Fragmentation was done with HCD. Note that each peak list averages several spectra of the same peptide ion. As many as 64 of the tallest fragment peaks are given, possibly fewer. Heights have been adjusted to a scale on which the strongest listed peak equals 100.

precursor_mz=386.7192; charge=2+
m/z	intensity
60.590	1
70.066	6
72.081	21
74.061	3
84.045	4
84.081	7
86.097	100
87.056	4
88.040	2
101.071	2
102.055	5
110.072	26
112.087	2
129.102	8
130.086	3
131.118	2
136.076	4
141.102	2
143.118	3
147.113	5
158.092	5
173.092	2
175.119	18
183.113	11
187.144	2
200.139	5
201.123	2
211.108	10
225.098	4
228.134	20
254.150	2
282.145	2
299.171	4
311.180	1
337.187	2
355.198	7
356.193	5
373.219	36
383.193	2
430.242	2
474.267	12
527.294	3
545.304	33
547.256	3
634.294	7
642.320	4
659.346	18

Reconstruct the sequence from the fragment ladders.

The precursor appears at m/z 386.7192 with charge 2+; its neutral mass is 771.424 Da.

y series | from C-terminus | start H2O + H+ (19.018):
y1 175.119: +156.101 = R
y3 373.219: +198.100 = possibly P + T (order not shown)
y4 474.267: +101.048 = T
y5 545.304: +71.037 = A
y6 659.346: +114.042 = N
Delta mass, final y ion to intact peptide (MH+): 113.09 = L/I

The b-ion series, read from the N-terminus, with a start of 1.007 (one proton):
b2 228.134: +227.127 = possibly A + R, or L/I + N, or Q + V (order not shown)
b3 299.171: +71.037 = A

So far the sequence reads LNAT[198.100]R, with masses in place of the unread parts. Mass does not tell L from I, so L stands for either.

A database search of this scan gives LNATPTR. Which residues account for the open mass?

- PT: calculated 198.100, observed 198.100
Its calculated mass is 771.424 Da, and the precursor gives 771.424.

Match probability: 99%
Peak labels: imm P 70.066; imm T 74.061; imm L/I 86.097; imm N 87.056; imm R-NH3 112.087; y1-NH3+ 158.092; AT internal 173.092; y1+ 175.119; a2+ 200.139; b2-NH3+ 211.108; b2+ 228.134; b3-NH3+ 282.145; b3+ 299.171; y3-NH3+ 356.193; y3+ 373.219; b4-NH3+ 383.193; y4+ 474.267; y5-H2O+ 527.294; y5+ 545.304; y6-NH3+ 642.320; y6+ 659.346